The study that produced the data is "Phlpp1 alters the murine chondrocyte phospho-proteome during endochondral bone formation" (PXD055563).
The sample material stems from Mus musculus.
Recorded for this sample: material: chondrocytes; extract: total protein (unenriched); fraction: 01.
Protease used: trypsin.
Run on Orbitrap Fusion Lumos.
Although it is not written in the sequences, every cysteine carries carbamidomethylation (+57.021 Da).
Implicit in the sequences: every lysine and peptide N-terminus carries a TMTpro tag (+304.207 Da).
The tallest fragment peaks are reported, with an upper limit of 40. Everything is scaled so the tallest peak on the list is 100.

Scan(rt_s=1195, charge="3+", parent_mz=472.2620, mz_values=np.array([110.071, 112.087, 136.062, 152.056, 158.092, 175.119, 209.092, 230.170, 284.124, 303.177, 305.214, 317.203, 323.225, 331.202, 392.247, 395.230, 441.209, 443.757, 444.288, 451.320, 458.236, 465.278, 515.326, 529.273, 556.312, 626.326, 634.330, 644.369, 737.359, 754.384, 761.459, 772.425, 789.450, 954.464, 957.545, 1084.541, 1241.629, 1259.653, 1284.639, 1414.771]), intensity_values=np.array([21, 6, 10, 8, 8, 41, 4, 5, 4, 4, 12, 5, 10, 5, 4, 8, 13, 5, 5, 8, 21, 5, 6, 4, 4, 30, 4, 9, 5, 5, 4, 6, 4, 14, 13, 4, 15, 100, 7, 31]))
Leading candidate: RAEQPAPGER
Probability: 99%
Share of listed intensity explained: 54%; Bonds covered: 7 of 9; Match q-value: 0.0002; Protein match: La ribonucleoprotein 1B (Larp1b, F6U5V1); Organism: Mus musculus; Observed mass: 1413.764 Da; Order not shown by the fragments: A2-E3, P7-G8
Identified fragments:
  175.119 y1 +R
  458.236 y4 +PGE
  529.273 y5 +A
  626.326 y6 +P
  754.384 y7 +Q
  954.464 y9 +AE
  331.202 b3++ +RAE
  789.450 b4 +Q
  395.230 b4++
  443.757 b5++ +P
  957.545 b6 +A
  556.312 b8++ +PG
  158.092 y1-NH3
  441.209 y4-NH3
  737.359 y7-NH3
  515.326 b2-NH3
  644.369 b3-NH3
  772.425 b4-NH3
  761.459 a4
  1414.771 precursor
  284.124 internal PGE
  112.087 imm. R-NH3
  305.214 cleaved tag